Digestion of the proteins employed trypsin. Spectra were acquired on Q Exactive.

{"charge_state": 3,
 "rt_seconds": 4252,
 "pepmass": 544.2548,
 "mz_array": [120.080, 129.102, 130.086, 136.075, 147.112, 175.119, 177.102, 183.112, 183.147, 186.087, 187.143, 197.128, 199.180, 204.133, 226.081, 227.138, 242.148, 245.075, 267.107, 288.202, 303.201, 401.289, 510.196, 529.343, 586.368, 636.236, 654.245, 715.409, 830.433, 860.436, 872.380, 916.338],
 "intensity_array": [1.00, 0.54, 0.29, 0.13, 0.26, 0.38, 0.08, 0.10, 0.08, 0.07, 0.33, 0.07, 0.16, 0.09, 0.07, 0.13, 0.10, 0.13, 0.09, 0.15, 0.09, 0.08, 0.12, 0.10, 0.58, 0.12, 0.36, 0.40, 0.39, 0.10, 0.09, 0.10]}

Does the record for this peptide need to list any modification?
No, none to report.

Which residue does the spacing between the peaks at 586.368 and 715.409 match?
That is a gap of 129.041, so it matches glutamate (E) (residue mass 129.043).

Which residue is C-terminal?
R, arginine.

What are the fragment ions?
  175.119 y1
  288.202 y2
  401.289 y3
  529.343 y4
  586.368 y5
  715.409 y6
  830.433 y7
  267.107 b2
  510.196 b4
  654.245 b6
  916.338 b8
  636.236 b6-H2O
  186.087 int GQ
  242.148 int QI
  245.075 int DE
  120.080 imm. F

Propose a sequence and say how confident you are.
#1 HENESGFDEGQIIR (99%)

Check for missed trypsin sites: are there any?
None were missed.

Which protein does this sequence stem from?
Epsin-2 (ENT2, Q05785), residues 110 to 123.